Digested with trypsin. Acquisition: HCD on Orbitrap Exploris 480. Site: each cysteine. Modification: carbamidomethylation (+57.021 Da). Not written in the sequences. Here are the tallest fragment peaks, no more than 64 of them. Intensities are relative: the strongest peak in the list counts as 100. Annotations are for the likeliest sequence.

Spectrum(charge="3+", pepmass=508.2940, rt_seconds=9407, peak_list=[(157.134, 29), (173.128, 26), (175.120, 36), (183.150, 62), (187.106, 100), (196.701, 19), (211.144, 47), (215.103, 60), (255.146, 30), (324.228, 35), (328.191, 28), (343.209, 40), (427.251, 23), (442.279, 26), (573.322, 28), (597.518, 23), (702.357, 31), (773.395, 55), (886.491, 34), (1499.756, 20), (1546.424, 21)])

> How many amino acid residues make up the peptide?
It has 14 residues.

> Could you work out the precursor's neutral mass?
In daltons, 1521.860, from (m/z − 1.00728) × 3.

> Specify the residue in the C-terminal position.
Arginine, symbol R.

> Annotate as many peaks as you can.
y1 175.120
internal PI-CO 183.150
a2 187.106
internal PI 211.144
b2 215.103
y2-NH3 255.146
internal PIL 324.228
b3 328.191
y3 343.209
b4 427.251
y4 442.279
y5 573.322
y6 702.357
y7 773.395
y8 886.491

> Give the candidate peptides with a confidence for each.
DVLVPILAEMVAPR, probability 99%